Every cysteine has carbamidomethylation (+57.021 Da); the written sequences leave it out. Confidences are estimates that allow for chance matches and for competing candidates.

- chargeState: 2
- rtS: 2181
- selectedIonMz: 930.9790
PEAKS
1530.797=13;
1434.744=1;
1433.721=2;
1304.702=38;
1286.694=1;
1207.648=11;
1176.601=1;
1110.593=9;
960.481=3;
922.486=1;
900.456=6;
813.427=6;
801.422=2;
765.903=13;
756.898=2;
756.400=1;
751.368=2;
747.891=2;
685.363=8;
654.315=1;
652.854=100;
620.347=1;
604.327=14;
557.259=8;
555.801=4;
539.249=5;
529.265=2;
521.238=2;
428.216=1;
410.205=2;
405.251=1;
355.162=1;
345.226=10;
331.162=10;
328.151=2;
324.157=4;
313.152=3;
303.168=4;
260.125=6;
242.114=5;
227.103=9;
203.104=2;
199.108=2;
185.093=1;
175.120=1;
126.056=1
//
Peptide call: TTGAPEPPPLSGAPQDGIR
Match probability: 99%
PTMs: none; Chemical formula: C80H129N23O28; Error: +3.1 ppm; Backbone bonds with an ion: 13 of 18; Protein's organism: Homo sapiens
Annotated peaks:
175.12 → y1
345.23 → y3
685.36 → y6
756.40 → y7
813.43 → y8
900.46 → y9
1110.59 → y11
555.80 → y11(2+)
1207.65 → y12
604.33 → y12(2+)
1304.70 → y13
652.85 → y13(2+)
1530.80 → y15
765.90 → y15(2+)
801.42 → y16(2+)
203.10 → b2
260.13 → b3
331.16 → b4
428.22 → b5
557.26 → b6
654.32 → b7
751.37 → b8
1176.60 → b13
1286.69 → y13-18
756.90 → y15-18(2+)
185.09 → b2-18
242.11 → b3-18
313.15 → b4-18
410.21 → b5-18
539.25 → b6-18
303.17 → a4
529.27 → a6
199.11 → internal PE-28
227.10 → internal PE
324.16 → internal PEP
355.16 → internal GAPE
405.25 → internal PPPL

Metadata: Taxon: Homo sapiens. Fragmentation was carried out by HCD.